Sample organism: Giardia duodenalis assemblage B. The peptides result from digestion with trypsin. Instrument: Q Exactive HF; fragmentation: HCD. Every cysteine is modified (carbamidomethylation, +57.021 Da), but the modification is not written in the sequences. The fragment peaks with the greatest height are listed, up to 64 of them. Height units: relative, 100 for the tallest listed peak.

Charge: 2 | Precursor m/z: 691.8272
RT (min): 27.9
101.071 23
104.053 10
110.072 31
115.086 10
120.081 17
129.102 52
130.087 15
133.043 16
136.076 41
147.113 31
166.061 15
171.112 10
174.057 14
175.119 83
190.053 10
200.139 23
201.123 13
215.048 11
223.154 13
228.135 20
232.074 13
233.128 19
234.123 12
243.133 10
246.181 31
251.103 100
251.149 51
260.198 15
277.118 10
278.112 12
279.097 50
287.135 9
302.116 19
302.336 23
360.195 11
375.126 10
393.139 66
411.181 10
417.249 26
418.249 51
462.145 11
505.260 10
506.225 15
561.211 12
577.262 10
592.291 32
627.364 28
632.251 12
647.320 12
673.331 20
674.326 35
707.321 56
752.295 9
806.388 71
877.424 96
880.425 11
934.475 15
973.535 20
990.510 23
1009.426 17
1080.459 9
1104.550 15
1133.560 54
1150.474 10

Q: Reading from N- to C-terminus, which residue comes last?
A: That is lysine (K).

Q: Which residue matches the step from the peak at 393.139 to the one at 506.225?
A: Gap: 113.086 | Match: leucine or isoleucine (L/I) | Residue mass: 113.084

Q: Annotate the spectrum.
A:
251.103,a2
877.424,y9
806.388,y8
393.139,b3
707.321,y7
129.102,y1-H2O
279.097,b2
136.076,Y immonium
592.291,y6
147.113,y1
246.181,y2
200.139,int. NL-CO
990.510,y10
228.135,int. NL
1104.550,y11
130.087,y1-NH3
506.225,b4
278.112,int. YN
171.112,int. AV
505.260,y5
375.126,b3-H2O
577.262,b5

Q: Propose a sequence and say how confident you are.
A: DYNLAVDSSGDVK
Reliability: 0.99

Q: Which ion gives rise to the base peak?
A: At m/z 251.103: a2, corresponding to the first 2 residues (DY), charge 1+, minus CO.